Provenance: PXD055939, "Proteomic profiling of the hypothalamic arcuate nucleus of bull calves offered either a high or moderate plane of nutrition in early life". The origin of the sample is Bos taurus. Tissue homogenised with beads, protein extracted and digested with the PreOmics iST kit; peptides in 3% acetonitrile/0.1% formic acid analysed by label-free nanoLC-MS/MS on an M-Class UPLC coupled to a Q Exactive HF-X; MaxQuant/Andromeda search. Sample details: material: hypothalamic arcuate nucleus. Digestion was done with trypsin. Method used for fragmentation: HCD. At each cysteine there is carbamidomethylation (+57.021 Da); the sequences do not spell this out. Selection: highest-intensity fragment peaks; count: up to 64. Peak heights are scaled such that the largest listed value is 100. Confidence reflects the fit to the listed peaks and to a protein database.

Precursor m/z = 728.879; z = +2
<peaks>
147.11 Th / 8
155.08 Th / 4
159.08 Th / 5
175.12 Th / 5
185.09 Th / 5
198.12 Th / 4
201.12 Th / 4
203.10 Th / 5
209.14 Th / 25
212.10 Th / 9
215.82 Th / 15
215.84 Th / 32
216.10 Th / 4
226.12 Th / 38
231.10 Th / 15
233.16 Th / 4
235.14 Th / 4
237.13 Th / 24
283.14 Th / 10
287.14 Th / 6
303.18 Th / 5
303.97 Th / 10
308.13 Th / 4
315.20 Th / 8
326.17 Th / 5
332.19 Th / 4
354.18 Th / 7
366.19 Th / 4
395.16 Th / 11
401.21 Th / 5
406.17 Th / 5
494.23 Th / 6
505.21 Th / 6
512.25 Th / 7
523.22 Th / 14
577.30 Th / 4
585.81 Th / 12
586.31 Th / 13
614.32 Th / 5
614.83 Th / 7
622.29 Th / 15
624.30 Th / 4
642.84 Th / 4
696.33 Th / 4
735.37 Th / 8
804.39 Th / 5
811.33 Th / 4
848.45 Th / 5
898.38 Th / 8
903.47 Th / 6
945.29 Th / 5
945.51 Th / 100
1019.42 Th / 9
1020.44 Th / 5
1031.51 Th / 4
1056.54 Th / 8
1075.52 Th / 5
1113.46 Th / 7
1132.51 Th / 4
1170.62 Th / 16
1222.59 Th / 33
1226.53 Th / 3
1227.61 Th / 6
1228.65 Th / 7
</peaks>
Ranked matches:
1. ASAGPQPLLVQ[+0.9840]SCK (likely)
Fragment matches:
ion	m/z
y1	147.11
y4	523.22
y5	622.29
y6	735.37
y7	848.45
y8	945.51
y10	1170.62
y10^2	585.81
y11^2	614.32
b2	159.08
b4	287.14
b6	512.25
y4-18	505.21
y9-17	1056.54
y10-17^2	577.30
b3-18	212.10
b6-18	494.23
internal SAG	216.10
internal AGP	226.12
internal GPQ	283.14
internal AGPQ	354.18
y10^2 13C	586.31